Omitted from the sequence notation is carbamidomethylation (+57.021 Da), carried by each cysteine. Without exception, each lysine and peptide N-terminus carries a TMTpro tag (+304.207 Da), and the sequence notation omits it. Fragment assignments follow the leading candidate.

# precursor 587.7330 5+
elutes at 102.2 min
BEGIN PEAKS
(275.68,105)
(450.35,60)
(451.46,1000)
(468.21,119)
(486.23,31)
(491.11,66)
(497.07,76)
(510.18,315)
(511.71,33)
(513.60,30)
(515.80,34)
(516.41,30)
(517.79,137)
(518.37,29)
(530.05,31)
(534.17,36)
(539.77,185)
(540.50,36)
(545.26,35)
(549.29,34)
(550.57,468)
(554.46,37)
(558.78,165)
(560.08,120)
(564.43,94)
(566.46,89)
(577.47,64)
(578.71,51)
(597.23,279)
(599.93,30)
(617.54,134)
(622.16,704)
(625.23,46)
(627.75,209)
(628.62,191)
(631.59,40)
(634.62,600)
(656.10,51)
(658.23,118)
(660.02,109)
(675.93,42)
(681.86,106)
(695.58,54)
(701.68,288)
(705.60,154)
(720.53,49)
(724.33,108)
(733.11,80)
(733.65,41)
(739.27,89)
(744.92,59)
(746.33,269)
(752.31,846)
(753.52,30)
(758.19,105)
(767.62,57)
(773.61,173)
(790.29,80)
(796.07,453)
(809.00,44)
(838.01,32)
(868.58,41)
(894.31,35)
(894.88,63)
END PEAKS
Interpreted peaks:
- y1 +K, 451.46
- y2 +V, 550.57
- y2^2+, 275.68
- y8^2+, 517.79
- y11^2+ +GNI, 660.02
- y12^2+ +A, 695.58
- y13^2+ +G, 724.33
- y14^2+ +S, 767.62
- y21^3+, 739.27
- b10^2+, 627.75
- b11^2+ +F, 701.68
- b12^2+ +S, 744.92
- b13^2+ +G, 773.61
- b14^2+ +A, 809.00
- b2-17, 545.26
Assignment: EQASHLGGAVFSGAGNIAAATGLVK 99%
PTMs: only the fixed ones
Elemental formula: C117[13C]14H214N32[15N]4O39
Theoretical neutral mass: 2933.6220 Da
Precursor mass error: +2.3 ppm
Explained intensity: 31%
Backbone bonds with an ion: 9 of 24
From protein: Beta-synuclein (Sncb, Q91ZZ3)
Residues: 60-84
Organism: Mus musculus
Observed mass: 2933.629 Da
Order not fixed by the main ion series: E1-S4, H5-V10, G15-I17, A18-L23

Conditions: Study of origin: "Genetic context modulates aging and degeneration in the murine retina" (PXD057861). organism=Mus musculus. Recorded for this sample: material: retina; mixed conditions: nine mouse strains at 4, 12 and 18 months, both sexes, plus pooled carrier channel. The protein sample was treated with trypsin for digestion. Tandem mass spectra were obtained on Orbitrap Eclipse by means of CID fragmentation. Fragments were measured at unit resolution, so match them within 0.5 m/z.